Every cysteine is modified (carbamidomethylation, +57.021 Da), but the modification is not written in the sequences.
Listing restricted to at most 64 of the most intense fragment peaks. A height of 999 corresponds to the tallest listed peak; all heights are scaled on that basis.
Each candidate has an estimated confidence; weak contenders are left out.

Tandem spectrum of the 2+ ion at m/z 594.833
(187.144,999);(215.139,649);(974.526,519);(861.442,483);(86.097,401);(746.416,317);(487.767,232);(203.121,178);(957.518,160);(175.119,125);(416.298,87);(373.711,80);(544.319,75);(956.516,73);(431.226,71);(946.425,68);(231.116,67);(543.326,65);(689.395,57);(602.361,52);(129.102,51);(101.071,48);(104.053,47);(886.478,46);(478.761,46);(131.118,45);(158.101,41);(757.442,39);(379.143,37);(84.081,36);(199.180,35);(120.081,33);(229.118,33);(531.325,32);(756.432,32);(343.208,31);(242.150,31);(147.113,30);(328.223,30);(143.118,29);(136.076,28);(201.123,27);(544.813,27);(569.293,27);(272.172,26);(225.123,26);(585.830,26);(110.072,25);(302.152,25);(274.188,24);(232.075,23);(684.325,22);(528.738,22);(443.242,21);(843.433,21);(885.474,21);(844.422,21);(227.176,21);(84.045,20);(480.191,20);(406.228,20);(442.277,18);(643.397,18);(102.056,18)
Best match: TLLDGSADLKR
P(correct): 99%
Mods: none | Elemental formula: C50H89N15O18 | Bonds covered: 8 of 10 | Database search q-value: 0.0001 | Protein: ATP synthase subunit delta (atpH, A0ABX6ELT2) | Residues: 41-51 | Neutral mass: 1187.651 Da | Residues the ladder does not order: T1-L2, L9-K10
Assigned peaks:
y1: 175.119
y3: 416.298
y4: 531.325
y5: 602.361
y6: 689.395
y7: 746.416
y7^2: 373.711
y8: 861.442
y8^2: 431.226
y9: 974.526
y9^2: 487.767
b2: 215.139
b3: 328.223
y8-H2O: 843.433
y8-NH3: 844.422
y9-H2O: 956.516
y9-H2O^2: 478.761
b6-H2O: 569.293
a2: 187.144
precursor-H2O^2: 585.830
LL-CO internal: 199.180
LD-CO internal: 201.123
LL internal: 227.176
LD internal: 229.118
imm. K-NH3: 84.081
imm. L/I: 86.097

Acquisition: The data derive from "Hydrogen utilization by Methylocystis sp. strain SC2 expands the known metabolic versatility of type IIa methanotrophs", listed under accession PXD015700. The sample was sourced from Methylocystis hydrogenophila. Conditions of this sample: strain: SC2; material: cells. Proteins were digested with trypsin. Run on Q Exactive.